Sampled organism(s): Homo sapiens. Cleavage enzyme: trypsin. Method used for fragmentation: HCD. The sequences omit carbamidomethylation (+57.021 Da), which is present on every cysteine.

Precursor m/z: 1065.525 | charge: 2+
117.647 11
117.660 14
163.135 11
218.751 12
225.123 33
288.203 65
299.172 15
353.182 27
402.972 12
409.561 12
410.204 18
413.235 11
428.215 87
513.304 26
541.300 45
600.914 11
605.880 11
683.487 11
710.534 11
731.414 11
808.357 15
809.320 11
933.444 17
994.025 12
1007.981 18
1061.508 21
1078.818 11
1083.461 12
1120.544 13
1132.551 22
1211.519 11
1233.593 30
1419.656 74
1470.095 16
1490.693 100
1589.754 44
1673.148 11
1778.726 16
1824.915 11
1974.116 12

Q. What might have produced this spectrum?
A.
1) [Acetyl]-VTQGLVAGETAQQICEDLR | 99%

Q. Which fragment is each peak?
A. y2 288.203; y7 933.444; y8 1061.508; y9 1132.551; y10 1233.593; y12 1419.656; y13 1490.693; y14 1589.754; b4 428.215; b5 541.300; b2-H2O 225.123; b3-H2O 353.182; b4-H2O 410.204; a5 513.304; int. QGL 299.172

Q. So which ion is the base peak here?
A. m/z 1490.693 represents y13, namely the last 13 residues (AGETAQQICEDLR), charge 1+.

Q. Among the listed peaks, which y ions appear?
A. y2, y7, y8, y9, y10, y12, y13 and y14.